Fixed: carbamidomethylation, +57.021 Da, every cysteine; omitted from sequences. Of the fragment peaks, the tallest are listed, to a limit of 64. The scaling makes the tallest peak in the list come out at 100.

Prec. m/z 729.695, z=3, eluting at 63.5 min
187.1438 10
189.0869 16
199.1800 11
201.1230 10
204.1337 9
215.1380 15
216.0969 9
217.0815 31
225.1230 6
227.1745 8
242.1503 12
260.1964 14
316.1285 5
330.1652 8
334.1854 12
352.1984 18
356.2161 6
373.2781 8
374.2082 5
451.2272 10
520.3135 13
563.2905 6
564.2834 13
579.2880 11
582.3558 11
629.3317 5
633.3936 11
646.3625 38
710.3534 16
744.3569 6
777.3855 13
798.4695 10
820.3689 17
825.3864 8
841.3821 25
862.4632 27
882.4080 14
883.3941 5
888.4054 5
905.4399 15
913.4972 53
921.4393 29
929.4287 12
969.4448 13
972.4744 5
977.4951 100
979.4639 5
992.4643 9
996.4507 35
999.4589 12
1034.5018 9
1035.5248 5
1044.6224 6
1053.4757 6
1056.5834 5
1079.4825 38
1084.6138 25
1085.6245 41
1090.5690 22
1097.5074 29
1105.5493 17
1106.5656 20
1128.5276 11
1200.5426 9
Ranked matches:
  IADAHAINDLALQNYIEM[+15.9949]R [leaning]
Ion assignments:
mz,ion
564.2834,y_4
579.2880,b_6
777.3855,y_6-CH4SO
841.3821,y_6
905.4399,y_7-CH4SO
921.4393,b_9
969.4448,y_7
1105.5493,b_11

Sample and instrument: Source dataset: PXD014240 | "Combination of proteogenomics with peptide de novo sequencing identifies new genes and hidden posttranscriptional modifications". The sample was sourced from Sordaria macrospora. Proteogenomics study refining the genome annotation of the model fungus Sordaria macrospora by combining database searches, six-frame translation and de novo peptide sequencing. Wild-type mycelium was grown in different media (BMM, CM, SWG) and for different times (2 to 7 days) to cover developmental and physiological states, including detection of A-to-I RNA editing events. Sample conditions: strain: R19027 (wild type); genotype: wild type; genome: PRJNA391581; material: mycelium; time: 7 days; medium: BMM liquid medium; method: trypsin digestion, pH 8. Digestion enzyme: trypsin.